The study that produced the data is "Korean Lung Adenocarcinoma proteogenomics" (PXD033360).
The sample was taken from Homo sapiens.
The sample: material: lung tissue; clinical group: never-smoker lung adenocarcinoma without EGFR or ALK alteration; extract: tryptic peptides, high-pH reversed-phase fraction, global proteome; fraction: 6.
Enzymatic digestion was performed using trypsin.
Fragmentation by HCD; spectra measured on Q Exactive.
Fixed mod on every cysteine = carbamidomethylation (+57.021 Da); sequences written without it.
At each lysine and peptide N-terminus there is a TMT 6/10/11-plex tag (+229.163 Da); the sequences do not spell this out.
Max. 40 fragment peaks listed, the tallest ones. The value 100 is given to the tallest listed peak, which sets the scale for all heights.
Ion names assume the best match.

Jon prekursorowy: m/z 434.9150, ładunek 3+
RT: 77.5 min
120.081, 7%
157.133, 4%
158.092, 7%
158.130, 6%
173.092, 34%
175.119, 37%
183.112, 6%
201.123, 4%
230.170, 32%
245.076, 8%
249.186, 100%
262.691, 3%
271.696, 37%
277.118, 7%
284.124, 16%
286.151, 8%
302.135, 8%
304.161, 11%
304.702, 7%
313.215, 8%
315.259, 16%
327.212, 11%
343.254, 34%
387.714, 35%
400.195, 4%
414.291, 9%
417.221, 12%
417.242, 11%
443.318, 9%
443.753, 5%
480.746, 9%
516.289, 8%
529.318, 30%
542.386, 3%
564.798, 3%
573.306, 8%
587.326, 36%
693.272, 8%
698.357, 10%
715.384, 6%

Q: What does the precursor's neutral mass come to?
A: With 1.00728 as the proton mass, (m/z − 1.00728) × 3 = 1301.723 Da.

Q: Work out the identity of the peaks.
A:
y(1) +R: 175.12
y(2) +E: 304.16
y(3) +L: 417.24
y(6)^2 +SNR: 387.71
y(8)^2 +AD: 480.75
b(1) +I: 343.25
b(2) +A: 414.29
b(3) +D: 529.32
b(6)^2 +SNR: 443.75
y(1)-17: 158.09
y(2)-18: 286.15
a(1): 315.26
cleaved tag: 230.17

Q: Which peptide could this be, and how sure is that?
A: IADSNRLER
Confidence: near certain, 99%